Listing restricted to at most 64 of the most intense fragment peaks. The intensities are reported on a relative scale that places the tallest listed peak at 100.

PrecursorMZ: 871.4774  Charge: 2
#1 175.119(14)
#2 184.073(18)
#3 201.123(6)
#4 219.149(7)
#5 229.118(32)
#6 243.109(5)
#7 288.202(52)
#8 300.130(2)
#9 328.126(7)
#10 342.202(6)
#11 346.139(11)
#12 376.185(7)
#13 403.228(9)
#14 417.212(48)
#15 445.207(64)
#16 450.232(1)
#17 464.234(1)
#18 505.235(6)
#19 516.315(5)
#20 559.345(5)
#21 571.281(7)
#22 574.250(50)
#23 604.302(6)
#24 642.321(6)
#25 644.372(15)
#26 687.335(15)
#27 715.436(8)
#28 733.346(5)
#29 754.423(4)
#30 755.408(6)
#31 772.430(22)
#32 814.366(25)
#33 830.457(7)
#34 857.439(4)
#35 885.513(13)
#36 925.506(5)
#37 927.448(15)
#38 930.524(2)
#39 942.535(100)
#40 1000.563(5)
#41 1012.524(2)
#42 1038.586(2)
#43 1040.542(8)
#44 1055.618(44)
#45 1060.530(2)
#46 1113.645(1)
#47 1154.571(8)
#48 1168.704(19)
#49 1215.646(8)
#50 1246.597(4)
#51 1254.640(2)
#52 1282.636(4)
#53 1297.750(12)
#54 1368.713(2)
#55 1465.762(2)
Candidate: [-17.0265]-QSFVELLGLQQLDLR (99%)
Molecular formula: C79H128N20O24
Monoisotopic mass: 1740.9410 Da
Mass error: -0.5 ppm
Share of listed intensity explained: 77%
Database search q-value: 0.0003
Order taken from the database: Q1-F3
Labelled peaks:
175.119	y1
201.123	VE-CO internal
229.118	VE internal
288.202	y2
328.126	b3-H2O
342.202	VEL internal
346.139	b3
376.185	FVE internal
403.228	y3
417.212	a4
445.207	b4
516.315	y4
574.250	b5
644.372	y5
687.335	b6
754.423	y6-H2O
755.408	y6-NH3
772.430	y6
857.439	b8
885.513	y7
925.506	y8-NH3
942.535	y8
1038.586	y9-NH3
1055.618	y9
1168.704	y10
1297.750	y11

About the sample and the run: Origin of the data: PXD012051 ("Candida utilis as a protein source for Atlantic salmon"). The biological source of the sample is Salmo salar. Conditions of this sample: material: blood plasma. The digest was prepared with trypsin. Acquisition was done on Q Exactive.